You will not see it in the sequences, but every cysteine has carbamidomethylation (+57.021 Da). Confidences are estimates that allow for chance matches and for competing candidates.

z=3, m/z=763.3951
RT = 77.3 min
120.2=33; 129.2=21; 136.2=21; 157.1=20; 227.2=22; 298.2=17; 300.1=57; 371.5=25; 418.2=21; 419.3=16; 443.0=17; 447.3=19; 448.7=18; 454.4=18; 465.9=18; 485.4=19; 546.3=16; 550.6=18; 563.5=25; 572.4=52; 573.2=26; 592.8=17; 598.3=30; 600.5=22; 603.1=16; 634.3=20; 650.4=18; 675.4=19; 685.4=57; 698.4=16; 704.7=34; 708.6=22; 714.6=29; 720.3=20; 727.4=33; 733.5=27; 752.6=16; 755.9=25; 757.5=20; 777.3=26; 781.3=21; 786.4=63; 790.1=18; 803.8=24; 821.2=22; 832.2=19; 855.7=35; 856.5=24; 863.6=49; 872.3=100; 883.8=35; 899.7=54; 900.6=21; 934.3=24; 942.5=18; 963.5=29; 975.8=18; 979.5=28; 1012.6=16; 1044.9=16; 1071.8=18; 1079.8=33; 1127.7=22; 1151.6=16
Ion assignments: 685.4 y5, 786.4 y6, 899.7 y7, 1012.6 y8, 1127.7 y9, 872.3 y15^2, 300.1 b3, 447.3 b4, 546.3 b5, 157.1 y1-18, 572.4 y4 or b11-18^2, 757.5 precursor-18^3, 120.2 immonium F, 900.6 y7+i
Interpretation: ADIFVTATGNK[Carbamyl]DIITIEHMR, 0.85
PTMs: carbamylation on K11
Elemental formula: C99H162N28O32S
Precursor mass error: +0.2 ppm
Intensity explained: 33%
Backbone bonds with an ion: 8 of 19
Neutral mass: 2287.163 Da

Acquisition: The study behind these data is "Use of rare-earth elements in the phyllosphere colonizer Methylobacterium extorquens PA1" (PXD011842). Sample organism: Methylorubrum extorquens PA1. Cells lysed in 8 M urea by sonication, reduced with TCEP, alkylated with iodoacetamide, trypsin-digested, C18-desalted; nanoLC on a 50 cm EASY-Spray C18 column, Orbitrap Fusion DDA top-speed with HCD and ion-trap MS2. Conditions of this sample: strain: PA1; material: bacterial cells. The peptides come from proteins digested with trypsin. MS instrument: Orbitrap Fusion | fragmentation: HCD. Fragment m/z values are accurate only to about 0.5.